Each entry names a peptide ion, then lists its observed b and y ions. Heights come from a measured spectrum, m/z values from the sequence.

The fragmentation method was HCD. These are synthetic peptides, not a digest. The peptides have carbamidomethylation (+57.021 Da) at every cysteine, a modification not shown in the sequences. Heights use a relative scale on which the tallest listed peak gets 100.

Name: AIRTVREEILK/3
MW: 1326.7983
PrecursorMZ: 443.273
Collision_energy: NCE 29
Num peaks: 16
147.113 29 y1
185.128 1 b2
260.197 7 y2
341.230 1 b3
349.227 2 b6++
373.281 2 y3
413.748 3 b7++
442.277 1 b4
478.270 100 b8++
494.295 1 y8++
502.324 1 y4
534.812 100 b9++
541.346 1 b5
591.354 100 b10++
631.366 1 y5
1068.616 2 b9

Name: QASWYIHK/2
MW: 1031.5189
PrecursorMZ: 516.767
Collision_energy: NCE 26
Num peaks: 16
147.113 42 y1
200.103 33 b2
284.172 75 y2
287.135 7 b3
373.703 17 y5++
397.256 38 y3
417.219 40 y6++
443.714 19 b7++
452.737 8 y7++
560.319 100 y4
636.278 1 b5
746.398 32 y5
749.362 3 b6
833.430 99 y6
886.421 13 b7
904.468 24 y7

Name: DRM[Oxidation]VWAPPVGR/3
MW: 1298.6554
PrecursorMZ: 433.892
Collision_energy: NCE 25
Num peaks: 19
175.119 4 y1
210.089 1 b3++
214.634 7 y4++
232.140 1 y2
263.161 97 y5++
272.135 1 b2
298.679 2 y6++
331.209 3 y3
352.663 17 b5++
388.181 12 b6++
419.171 3 b3
428.262 62 y4
436.708 3 b7++
518.239 26 b4
525.314 100 y5
596.352 19 y6
704.318 20 b5
775.356 43 b6
782.431 2 y7